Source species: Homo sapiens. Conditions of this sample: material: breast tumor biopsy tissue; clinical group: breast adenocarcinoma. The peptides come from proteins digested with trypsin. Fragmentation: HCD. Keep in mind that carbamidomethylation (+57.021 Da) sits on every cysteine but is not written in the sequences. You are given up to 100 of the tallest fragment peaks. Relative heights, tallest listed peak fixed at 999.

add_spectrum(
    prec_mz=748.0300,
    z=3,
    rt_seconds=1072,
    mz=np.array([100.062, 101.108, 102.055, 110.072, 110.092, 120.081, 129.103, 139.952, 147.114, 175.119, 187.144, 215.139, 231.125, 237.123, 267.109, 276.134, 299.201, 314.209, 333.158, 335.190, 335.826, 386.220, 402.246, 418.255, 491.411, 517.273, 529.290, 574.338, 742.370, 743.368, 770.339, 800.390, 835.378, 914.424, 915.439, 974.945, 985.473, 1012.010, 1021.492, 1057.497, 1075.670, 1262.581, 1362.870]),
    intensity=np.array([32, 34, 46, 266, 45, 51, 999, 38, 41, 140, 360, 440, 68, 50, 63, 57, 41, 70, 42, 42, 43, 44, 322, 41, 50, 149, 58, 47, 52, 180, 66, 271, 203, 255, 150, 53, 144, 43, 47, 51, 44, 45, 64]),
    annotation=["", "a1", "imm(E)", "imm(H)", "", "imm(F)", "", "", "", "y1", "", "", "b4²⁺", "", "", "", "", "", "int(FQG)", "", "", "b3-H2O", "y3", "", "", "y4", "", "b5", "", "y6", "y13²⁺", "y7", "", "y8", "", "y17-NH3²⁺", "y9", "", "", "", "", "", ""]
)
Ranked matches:
#1 KFQGIKHECQANGPEDLNR at M+1 (moderate)
#2 KFQGIKHECQ(+0.98)ANGPEDLNR (very low)
#3 KFQ(+0.98)GIKHECQANGPEDLNR (very low)
Organism: Homo sapiens
Observed mass: 2241.068 Da (M+1 peak)